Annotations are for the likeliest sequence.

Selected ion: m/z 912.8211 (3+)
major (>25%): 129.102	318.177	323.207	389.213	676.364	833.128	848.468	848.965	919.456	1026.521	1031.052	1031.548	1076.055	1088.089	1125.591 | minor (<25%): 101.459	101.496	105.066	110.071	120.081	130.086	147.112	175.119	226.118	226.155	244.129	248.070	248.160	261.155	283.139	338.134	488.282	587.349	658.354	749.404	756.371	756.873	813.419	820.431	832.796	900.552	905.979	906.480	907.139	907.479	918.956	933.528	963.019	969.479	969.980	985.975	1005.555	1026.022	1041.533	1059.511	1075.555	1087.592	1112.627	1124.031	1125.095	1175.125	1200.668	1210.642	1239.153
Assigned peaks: 147.112 = y1 +K | 261.155 = y2 +N | 318.177 = y3 +G | 389.213 = y4 +A | 488.282 = y5 +V | 587.349 = y6 +V | 900.552 = y9 +TIV | 1112.627 = y11 +PD | 848.468 = y16^2 | 905.979 = y17^2 +D | 1031.052 = y19^2 +HL | 1087.592 = y20^2 +I | 832.796 = y23^3 +PPK | 338.134 = b3 +[Gln->pyro-Glu]-QEP | 676.364 = b6 +PKI | 813.419 = b7 +H | 1041.533 = b9 +LD | 756.371 = b13^2 | 918.956 = b16^2 +IPD | 969.479 = b17^2 +T | 1026.022 = b18^2 +I | 1075.555 = b19^2 +V | 1125.095 = b20^2 +V | 129.102 = y1-H2O | 130.086 = y1-NH3 | 244.129 = y2-NH3 | 658.354 = b6-H2O | 907.139 = precursor-NH3^3 | 323.207 = internal-PPK | 110.071 = immonium H | 756.873 = b13^2 M+1 | 848.965 = y16^2 M+1 | 906.480 = y17^2 M+1 | 907.479 = precursor-NH3^3 M+1 | 969.980 = b17^2 M+1 | 1076.055 = b19^2 M+1
Proposed peptides:
  [Gln->pyro-Glu]-QEPPKIHLDC[Carbamidomethyl]PGRIPDTIVVVAGNK (0.99)
Precursor error: -0.5 ppm
Share of listed intensity explained: 57%
Backbone bonds with an ion: 18 of 24
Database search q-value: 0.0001
Source protein: Myosin-binding protein C, cardiac-type (MYBPC3, Q14896)
Taxon: Homo sapiens
Order not fixed by the main ion series: Q1-E2, P4-K5, C10-R13, P15-D16

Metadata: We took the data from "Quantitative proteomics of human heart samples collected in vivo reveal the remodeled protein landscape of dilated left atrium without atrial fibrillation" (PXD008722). The sample was prepared from Homo sapiens. Sample details: material: right atrium biopsy; clinical group: mitral valve regurgitation; fraction: 3. The proteins had been digested by trypsin. The fragmentation method was HCD, and the measurements were made on Q Exactive.